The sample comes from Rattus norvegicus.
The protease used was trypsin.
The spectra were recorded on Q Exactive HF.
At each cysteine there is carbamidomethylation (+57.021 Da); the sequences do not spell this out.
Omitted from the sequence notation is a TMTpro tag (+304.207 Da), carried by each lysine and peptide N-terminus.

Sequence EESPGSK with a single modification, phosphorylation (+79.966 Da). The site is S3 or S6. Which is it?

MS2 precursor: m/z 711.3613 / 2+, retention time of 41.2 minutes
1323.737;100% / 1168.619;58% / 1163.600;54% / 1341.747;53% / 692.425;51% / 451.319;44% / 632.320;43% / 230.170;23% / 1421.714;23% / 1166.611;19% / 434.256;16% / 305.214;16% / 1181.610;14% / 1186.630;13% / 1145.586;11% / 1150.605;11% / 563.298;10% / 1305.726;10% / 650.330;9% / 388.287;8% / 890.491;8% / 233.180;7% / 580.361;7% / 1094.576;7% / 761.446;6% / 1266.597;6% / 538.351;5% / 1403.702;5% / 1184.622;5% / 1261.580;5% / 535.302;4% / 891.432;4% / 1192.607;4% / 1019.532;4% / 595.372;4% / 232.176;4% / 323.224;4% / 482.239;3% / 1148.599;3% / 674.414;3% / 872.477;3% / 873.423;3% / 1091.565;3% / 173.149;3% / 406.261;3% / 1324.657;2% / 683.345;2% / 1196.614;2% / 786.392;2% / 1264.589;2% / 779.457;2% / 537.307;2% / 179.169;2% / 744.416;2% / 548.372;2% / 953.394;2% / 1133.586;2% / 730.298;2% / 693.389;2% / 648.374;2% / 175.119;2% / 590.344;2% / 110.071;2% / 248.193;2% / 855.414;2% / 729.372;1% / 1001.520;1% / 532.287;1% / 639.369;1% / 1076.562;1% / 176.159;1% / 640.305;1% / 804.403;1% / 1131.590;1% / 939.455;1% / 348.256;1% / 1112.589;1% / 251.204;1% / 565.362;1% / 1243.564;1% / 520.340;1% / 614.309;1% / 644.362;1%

With the modification on S3 there is a fit to y2 at 538.351, y3 at 595.372 and y4 at 692.425; with it on S6 there is not. The modification sits at S3, so the peptide is EES[Phospho]PGSK.

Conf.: confident
Fragment assignments: 305.214 tag ion | 406.261 a1 | 434.256 b1 | 451.319 y1 | 520.340 y2-H2O | 535.302 a2 | 538.351 y2 | 563.298 b2 | 595.372 y3 | 632.320 b3-H3PO4 | 674.414 y4-H2O | 692.425 y4 | 729.372 b4-H3PO4 | 730.298 b3 | 761.446 y5-H3PO4 | 786.392 b5-H3PO4 | 873.423 b6-H3PO4 | 890.491 y6-H3PO4 | 953.394 b6-H2O | 1421.714 p